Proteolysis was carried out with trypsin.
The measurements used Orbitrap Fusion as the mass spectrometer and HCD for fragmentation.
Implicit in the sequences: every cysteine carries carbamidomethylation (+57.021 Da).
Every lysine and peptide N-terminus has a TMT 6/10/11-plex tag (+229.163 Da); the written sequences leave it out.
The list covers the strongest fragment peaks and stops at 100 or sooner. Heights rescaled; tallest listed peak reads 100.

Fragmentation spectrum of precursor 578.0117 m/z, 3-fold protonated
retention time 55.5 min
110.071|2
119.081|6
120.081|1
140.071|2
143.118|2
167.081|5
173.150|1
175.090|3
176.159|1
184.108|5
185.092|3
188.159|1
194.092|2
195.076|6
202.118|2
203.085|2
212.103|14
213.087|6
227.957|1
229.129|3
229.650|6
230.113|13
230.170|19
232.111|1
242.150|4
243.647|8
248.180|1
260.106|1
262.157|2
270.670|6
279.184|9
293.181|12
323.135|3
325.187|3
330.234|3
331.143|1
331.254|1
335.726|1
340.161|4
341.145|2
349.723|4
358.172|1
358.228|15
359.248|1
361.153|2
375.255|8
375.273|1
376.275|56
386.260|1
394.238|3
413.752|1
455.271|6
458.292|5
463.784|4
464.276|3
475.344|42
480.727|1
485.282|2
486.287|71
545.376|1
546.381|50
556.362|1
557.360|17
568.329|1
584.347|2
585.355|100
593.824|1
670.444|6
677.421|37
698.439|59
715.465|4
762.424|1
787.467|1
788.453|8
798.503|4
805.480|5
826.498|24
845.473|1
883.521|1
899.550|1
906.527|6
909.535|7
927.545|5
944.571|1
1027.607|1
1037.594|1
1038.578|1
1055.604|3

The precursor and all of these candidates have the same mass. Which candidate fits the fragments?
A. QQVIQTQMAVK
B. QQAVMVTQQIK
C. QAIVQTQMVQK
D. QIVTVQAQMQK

Choice A, QQVIQTQMAVK. Matched fragment ions of the b and y series: 13 for A, 3 for B, 2 for C and 2 for D.

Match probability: 0.99
Peak assignments:
175.090 int(MA-28)
202.118 int(QT-28)
203.085 int(MA)
212.103 int(QT-18)
230.113 int(QT)
230.170 cleaved tag
232.111 int(QM-28)
242.150 int(IQ)
260.106 int(QM)
330.234 a1
331.143 int(QMA)
340.161 int(QTQ-18)
358.172 int(QTQ)
358.228 b1
359.248 y1-17
361.153 int(TQM)
376.275 y1
458.292 a2
475.344 y2
486.287 b2
546.381 y3
557.360 a3
568.329 b3-17
585.355 b3
670.444 a4
677.421 y4
698.439 b4
788.453 y5-17
798.503 a5
805.480 y5
826.498 b5
899.550 a6
906.527 y6
909.535 b6-18
927.545 b6
1027.607 a7
1037.594 b7-18
1038.578 b7-17
1055.604 b7